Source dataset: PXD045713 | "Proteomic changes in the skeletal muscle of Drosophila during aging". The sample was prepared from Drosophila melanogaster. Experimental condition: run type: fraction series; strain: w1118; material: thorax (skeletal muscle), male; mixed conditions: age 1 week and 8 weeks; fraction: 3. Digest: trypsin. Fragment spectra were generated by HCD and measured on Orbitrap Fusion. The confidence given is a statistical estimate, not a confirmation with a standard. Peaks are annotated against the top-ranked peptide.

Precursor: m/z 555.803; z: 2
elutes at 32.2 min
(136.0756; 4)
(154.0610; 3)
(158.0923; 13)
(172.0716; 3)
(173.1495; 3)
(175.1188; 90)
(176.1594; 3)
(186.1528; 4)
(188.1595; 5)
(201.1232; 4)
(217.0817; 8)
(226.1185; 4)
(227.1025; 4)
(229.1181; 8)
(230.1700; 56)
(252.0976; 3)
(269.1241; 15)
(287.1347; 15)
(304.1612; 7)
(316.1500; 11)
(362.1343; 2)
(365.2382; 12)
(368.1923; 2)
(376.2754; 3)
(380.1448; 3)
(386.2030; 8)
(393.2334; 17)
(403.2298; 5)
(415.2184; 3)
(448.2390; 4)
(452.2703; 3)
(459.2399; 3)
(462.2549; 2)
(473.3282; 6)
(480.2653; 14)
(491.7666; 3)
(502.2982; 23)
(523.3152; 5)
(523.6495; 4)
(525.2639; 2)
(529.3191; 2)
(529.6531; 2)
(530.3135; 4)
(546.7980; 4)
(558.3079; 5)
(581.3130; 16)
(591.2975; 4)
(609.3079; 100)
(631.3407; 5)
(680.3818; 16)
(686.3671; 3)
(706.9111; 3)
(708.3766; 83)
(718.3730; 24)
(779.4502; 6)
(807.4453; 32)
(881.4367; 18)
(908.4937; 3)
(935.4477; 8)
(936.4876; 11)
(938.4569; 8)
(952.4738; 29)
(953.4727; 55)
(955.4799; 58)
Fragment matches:
609.3079  b3
175.1188  y1
708.3766  b4
230.1700  intact tag
807.4453  b5
718.3730  y6
502.2982  y4
393.2334  b1
581.3130  a3
680.3818  a4
287.1347  y2-NH3
480.2653  b2
158.0923  y1-NH3
365.2382  a1
936.4876  b6
316.1500  internal SEV
386.2030  y3-NH3
217.0817  internal SE
229.1181  internal EV
304.1612  y2
779.4502  a5
631.3407  y5
403.2298  y3
136.0756  imm(Y)
201.1232  internal EV-CO
591.2975  b3-H2O
546.7980  prec-H2O²⁺
908.4937  a6
452.2703  a2
415.2184  internal SEVV
462.2549  b2-H2O
ID: [+229.1629]-YSEVVER, near certain
PTMs: a TMT 6/10/11-plex tag on the N-terminus
Molecular formula: C46[13C]4H80N11[15N]O16
Bond coverage: 6 of 6
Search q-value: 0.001
Source protein: COP9 signalosome complex subunit 8 (CSN8, Q7KTH8)
Taxon: Drosophila melanogaster
Observed mass: 1109.591 Da
Residues the ladder does not order: none